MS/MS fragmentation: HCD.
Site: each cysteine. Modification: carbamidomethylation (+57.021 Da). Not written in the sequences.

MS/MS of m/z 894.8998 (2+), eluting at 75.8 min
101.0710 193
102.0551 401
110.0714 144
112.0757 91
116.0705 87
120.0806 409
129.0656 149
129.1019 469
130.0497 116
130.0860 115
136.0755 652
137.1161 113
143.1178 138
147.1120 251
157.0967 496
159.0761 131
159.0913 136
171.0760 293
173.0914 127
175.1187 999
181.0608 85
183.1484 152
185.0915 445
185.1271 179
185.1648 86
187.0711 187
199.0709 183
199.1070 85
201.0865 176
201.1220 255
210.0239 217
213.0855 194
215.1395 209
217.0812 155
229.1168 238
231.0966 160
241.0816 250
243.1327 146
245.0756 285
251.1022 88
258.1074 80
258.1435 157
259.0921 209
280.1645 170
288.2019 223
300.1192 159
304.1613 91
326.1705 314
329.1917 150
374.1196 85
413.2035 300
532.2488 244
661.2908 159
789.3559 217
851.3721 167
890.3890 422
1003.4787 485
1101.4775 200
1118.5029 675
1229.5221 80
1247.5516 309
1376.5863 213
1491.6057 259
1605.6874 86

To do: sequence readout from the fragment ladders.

The precursor's neutral mass is 1787.785 Da, given m/z 894.8998 and charge 2+.

The y-ion series, read from the C-terminus, with a start of 19.018 (water plus a proton):
y1 175.1187: +156.1009 = R
y ion 532.2488: +357.1301 = a stretch that the mass alone does not identify
y ion 661.2908: +129.0420 = E
y ion 789.3559: +128.0651 = Q
y ion 890.3890: +101.0331 = T
y ion 1003.4787: +113.0897 = L/I
y ion 1118.5029: +115.0242 = a mass that would fit D
y ion 1247.5516: +129.0487 = E
y ion 1376.5863: +129.0347 = E
y ion 1491.6057: +115.0194 = D
Taking the last y ion from MH+ leaves 297.19 = a stretch that the mass alone does not identify

b ladder (N-terminus first), start = proton (1.007):
b2 185.0915: +184.0842 = a gap that may be P + S (this step gives no order)
b4 413.2035: +228.1120 = a gap that may be D + L/I, or E + V, or M + P (this step gives no order)

The complement of y 1491.6057 lies 113.10 from b 185.0915: L/I

So far the sequence reads (184.0842 Da)LDEE(115.0242 Da)LTQE(357.1301 Da)R, with masses in place of the unread parts. Leu and Ile weigh the same, so both are written L.

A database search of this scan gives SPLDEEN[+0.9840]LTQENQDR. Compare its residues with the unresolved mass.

184.0842 = SP (calculated 184.085)
115.0242 = N[+0.9840] (calculated 115.027)
357.1301 = NQD (calculated 357.128)
Its calculated mass is 1787.781 Da, and the precursor gives 1787.785.

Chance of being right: 0.99
Ion assignments: imm. Q at 101.0710 | imm. E at 102.0551 | a2 at 157.0967 | y1 at 175.1187 | b2 at 185.0915 | b3-H2O at 280.1645 | int. PLD at 326.1705 | int. DEE at 374.1196 | b4 at 413.2035 | y4 at 532.2488 | y5 at 661.2908 | y6 at 789.3559 | y14++ at 851.3721 | y7 at 890.3890 | y8 at 1003.4787 | y9-NH3 at 1101.4775 | y9 at 1118.5029 | y10-H2O at 1229.5221 | y10 at 1247.5516 | y11 at 1376.5863 | y12 at 1491.6057